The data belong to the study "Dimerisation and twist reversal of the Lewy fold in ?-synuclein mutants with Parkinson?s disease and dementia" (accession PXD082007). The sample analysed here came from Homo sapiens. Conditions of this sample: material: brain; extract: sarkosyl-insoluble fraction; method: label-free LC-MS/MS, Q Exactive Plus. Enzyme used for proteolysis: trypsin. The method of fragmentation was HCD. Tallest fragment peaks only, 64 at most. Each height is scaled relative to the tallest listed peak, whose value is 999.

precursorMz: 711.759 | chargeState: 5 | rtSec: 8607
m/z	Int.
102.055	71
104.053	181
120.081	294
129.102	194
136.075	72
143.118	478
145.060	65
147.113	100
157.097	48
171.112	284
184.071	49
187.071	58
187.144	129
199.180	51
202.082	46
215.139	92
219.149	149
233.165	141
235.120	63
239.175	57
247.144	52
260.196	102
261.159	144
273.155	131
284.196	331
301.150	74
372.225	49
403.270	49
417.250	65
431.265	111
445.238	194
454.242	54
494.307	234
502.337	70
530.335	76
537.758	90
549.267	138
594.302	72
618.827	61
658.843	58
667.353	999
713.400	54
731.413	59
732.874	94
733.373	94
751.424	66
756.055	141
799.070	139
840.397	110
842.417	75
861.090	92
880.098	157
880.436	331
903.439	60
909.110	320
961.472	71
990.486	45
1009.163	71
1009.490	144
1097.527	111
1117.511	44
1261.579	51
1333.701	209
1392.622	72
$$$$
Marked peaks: 147.113: y_1 +K; 260.196: y_2 +I; 494.307: y_4 +PH; 751.424: y_6 +AW; 618.827: y_11 2+; 1333.701: y_12 +P; 667.353: y_12 2+; 445.238: y_12 3+; 732.874: y_13 2+ +M; 756.055: y_21 3+; 799.070: y_22 3+ +E; 861.090: y_24 3+ +GE; 880.098: y_25 3+ +G; 909.110: y_26 3+ +S; 1009.163: y_30 3+; 171.112: b_2 +GI; 284.196: b_3 +L; 431.265: b_4 +F; 530.335: b_5 +V; 731.413: b_8 +GSG; 129.102: y_1-H2O; 658.843: y_12-NH3 2+; 713.400: b_8-H2O; 143.118: a_2; 403.270: a_4; 502.337: a_5; 145.060: internal GS; 157.097: internal VG; 184.071: internal GSG-H2O; 187.071: internal GE; 202.082: internal GSG; 219.149: internal FV-CO; 233.165: internal LF-CO; 235.120: internal PH; 247.144: internal FV; 261.159: internal LF; 301.150: internal VGSG; 417.250: internal LFVG; 454.242: internal PGGNK; 102.055: E immonium; 104.053: M immonium; 120.081: F immonium; 136.075: Y immonium; 733.373: y_13 2+ isotope; 880.436: y_25 3+ isotope; 1009.490: y_30 3+ isotope
Best match: GILFVGSGVSGGEEGARYGPSLMPGGNKEAWPHIK - confident
Modifications: none
Elemental formula: C159H244N44O47S
Calculated mass: 3553.7776 Da
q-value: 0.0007
Protein match: 6-phosphogluconate dehydrogenase, decarboxylating (PGD, P52209)
Position in protein: 120-154
Taxon: Homo sapiens
Order taken from the database: G1-I2, G6-G8, G12-E13, G15-L22, G25-E29, A30-W31, P32-H33